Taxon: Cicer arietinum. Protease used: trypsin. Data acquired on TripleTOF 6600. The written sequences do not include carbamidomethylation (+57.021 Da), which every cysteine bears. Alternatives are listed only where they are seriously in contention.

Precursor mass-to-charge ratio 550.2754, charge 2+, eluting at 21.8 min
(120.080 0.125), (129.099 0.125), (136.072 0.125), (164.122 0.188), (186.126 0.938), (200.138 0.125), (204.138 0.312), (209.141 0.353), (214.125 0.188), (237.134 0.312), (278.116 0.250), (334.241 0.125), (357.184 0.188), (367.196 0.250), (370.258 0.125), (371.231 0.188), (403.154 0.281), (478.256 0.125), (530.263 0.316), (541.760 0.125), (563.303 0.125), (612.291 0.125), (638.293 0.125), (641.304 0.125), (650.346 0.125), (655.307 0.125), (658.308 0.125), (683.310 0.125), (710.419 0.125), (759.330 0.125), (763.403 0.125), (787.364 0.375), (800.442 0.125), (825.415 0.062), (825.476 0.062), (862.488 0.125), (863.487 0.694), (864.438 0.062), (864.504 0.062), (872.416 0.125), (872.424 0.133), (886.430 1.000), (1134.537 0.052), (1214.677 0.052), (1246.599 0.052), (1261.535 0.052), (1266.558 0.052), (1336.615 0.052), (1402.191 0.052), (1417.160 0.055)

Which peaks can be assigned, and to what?
  886.430 y7
  186.126 a2
  787.364 y6
  530.263 y4
  204.138 y2
  367.196 y3
  541.760 p-17^2+
  641.304 y5-17
  658.308 y5

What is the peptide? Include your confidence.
{"NVVEQYYGK": "high, 99%"}

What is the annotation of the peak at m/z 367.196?
The ion at m/z 367.196 is y3, corresponding to the last 3 residues (YGK), charge 1+.

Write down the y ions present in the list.
y2, y3, y4, y5, y6 and y7.